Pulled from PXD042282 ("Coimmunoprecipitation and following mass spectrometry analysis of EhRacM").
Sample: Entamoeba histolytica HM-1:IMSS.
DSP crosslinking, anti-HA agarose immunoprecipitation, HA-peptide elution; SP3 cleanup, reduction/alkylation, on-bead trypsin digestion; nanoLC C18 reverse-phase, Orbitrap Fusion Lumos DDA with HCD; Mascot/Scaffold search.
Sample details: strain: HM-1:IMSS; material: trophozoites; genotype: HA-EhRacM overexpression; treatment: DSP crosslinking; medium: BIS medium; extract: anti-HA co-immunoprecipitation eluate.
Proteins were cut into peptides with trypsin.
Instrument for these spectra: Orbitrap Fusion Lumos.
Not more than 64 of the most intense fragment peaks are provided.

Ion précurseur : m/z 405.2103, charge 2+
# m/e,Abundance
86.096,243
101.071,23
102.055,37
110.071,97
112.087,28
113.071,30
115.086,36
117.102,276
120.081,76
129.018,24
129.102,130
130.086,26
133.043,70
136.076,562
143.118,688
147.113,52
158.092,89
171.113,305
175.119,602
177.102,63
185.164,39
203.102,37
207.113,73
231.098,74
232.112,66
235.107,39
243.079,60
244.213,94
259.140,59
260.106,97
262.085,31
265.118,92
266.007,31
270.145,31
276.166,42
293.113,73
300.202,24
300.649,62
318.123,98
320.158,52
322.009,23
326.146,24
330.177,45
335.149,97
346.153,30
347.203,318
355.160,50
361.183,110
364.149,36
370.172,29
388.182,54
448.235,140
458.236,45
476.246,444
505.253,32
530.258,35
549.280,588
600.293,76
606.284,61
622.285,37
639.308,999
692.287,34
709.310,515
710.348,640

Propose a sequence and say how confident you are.
- VAYEATR [0.99]

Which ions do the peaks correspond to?
y5 639.308, a2 143.118, y6 710.348, y1 175.119, Y immonium 136.076, y4 476.246, y3 347.203, b2 171.113, YE-CO internal 265.118, y1-NH3 158.092, YE internal 293.113, AY-CO internal 207.113, y2-NH3 259.140, y5^2 320.158, y4-H2O 458.236, y3-NH3 330.177, y2 276.166, AY internal 235.107, y5-NH3 622.285, E immonium 102.055, AYE internal 364.149, R-NH3 immonium 112.087

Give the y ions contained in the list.
y1, y2, y3, y4, y5 and y6.